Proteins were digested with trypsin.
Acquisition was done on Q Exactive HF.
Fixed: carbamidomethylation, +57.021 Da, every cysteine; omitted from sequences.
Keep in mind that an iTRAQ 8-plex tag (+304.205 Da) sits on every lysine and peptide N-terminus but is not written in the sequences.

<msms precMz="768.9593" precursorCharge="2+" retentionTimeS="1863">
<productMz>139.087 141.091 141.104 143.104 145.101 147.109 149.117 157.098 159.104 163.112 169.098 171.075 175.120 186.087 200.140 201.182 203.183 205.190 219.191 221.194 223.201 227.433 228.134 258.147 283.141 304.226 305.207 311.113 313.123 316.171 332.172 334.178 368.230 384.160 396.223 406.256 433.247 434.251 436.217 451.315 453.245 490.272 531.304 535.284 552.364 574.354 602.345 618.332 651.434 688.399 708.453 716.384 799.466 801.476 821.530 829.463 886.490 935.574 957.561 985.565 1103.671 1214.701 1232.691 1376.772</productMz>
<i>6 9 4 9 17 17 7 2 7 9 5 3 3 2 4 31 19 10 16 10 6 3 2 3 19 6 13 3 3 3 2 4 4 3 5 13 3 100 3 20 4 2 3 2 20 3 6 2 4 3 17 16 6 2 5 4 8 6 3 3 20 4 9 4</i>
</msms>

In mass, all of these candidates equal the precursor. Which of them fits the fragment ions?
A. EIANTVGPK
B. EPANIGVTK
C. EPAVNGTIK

B; EPANIGVTK. Series b and y, matched ions: 3 for A, 14 for B and 6 for C.

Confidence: 99%
Peak identities: 451.315 -> y1+; 552.364 -> y2+; 651.434 -> y3+; 708.453 -> y4+; 821.530 -> y5+; 935.574 -> y6+; 1103.671 -> y8+; 434.251 -> b1+; 531.304 -> b2+; 602.345 -> b3+; 716.384 -> b4+; 829.463 -> b5+; 886.490 -> b6+; 985.565 -> b7+; 406.256 -> a1+; 574.354 -> a3+; 801.476 -> a5+; 957.561 -> a7+; 157.098 -> internal-GV; 169.098 -> internal-PA; 186.087 -> internal-AN; 200.140 -> internal-NI-CO; 228.134 -> internal-NI; 283.141 -> internal-PAN; 396.223 -> internal-PANI; 453.245 -> internal-PANIG